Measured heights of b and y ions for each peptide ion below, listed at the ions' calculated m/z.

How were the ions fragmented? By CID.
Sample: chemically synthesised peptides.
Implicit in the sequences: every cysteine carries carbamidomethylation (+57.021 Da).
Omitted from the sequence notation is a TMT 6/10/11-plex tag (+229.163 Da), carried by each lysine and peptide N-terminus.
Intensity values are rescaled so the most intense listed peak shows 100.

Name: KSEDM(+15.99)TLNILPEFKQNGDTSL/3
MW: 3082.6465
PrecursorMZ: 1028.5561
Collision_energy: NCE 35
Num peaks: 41
402.26 2 b3 2+
459.77 20 b4 2+
533.29 2 b5 2+
583.81 3 b6 2+
587.43 4 b1
606.27 1 y6
640.35 13 b7 2+
674.46 2 b2
697.37 64 b8 2+
732.88 25 y11 2+
734.33 3 y7
753.92 100 b9 2+
789.42 10 y12 2+
803.50 2 b3
810.46 93 b10 2+
845.96 2 y13 2+
858.98 4 b11 2+
902.99 2 y14 2+
918.53 7 b4
923.51 6 b12 2+
959.53 1 y15 2+
997.04 22 b13 2+
1010.05 4 y16 2+
1091.59 6 y8
1166.61 2 b6
1175.67 10 b14 2+
1205.60 1 y19 2+
1238.66 7 y9
1239.70 8 b15 2+
1249.12 3 y20 2+
1279.70 5 b7
1296.72 3 b16 2+
1367.70 3 y10
1382.74 1 b18 2+
1393.74 3 b8
1464.75 79 y11
1506.82 5 b9
1577.84 13 y12
1619.91 9 b10
1690.92 2 y13
1804.96 2 y14

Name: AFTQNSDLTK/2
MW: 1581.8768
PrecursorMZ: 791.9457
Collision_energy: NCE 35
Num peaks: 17
301.21 17 b1
376.28 27 y1
448.28 22 b2
477.32 20 y2
549.32 15 b3
590.41 100 y3
641.85 2 y9 2+
677.38 20 b4
705.43 15 y4
878.46 8 b6
906.51 25 y6
993.48 97 b7
1034.57 8 y7
1106.57 14 b8
1135.62 29 y8
1207.62 13 b9
1282.68 22 y9

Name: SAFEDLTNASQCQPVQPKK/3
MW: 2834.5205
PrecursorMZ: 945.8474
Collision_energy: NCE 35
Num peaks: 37
317.20 4 b1
376.28 8 y1
388.24 2 b2
415.80 7 y3 2+
479.83 2 y4 2+
535.31 3 b3
577.89 17 y6 2+
641.92 3 y7 2+
664.35 8 b4
721.93 3 y8 2+
733.53 3 y2
779.38 17 b5
785.96 6 y9 2+
829.48 18 y10 2+
830.59 48 y3
865.00 8 y11 2+
892.46 100 b6
922.02 11 y12 2+
958.64 4 y4
972.54 6 y13 2+
993.51 4 b7
1029.08 10 y14 2+
1057.71 3 y5
1086.60 2 y15 2+
1107.55 9 b8
1151.12 2 y16 2+
1154.77 28 y6
1178.59 10 b9
1224.65 4 y17 2+
1230.63 13 b18 2+
1265.62 8 b10
1282.82 4 y7
1393.68 3 b11
1442.86 7 y8
1570.91 1 y9
1681.77 8 b13
1877.89 3 b15

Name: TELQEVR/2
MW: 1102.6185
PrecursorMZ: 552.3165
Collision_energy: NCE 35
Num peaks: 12
175.12 13 y1
274.19 72 y2
331.22 4 b1
403.23 1 y3
460.26 18 b2
531.29 13 y4
573.34 12 b3
644.37 15 y5
701.40 18 b4
773.42 5 y6
830.45 100 b5
929.51 16 b6

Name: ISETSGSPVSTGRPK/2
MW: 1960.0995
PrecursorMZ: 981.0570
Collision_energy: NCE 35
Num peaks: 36
343.25 21 b1
376.28 9 y1
430.29 16 b2
473.33 38 y2
535.83 7 y8 2+
559.33 37 b3
579.35 4 y9 2+
629.43 6 y3
651.37 8 y11 2+
660.38 32 b4
686.45 17 y4
701.90 23 y12 2+
744.90 37 b13 2+
747.41 27 b5
766.42 4 y13 2+
787.50 14 y5
793.42 11 b14 2+
804.43 28 b6
809.93 28 y14 2+
874.53 70 y6
891.46 77 b7
973.60 13 y7
988.51 1 b8
1070.65 100 y8
1087.58 29 b9
1157.68 27 y9
1174.62 11 b10
1214.71 52 y10
1275.66 6 b11
1301.74 51 y11
1332.68 6 b12
1402.79 65 y12
1488.79 37 b13
1531.83 20 y13
1585.84 3 b14
1618.86 80 y14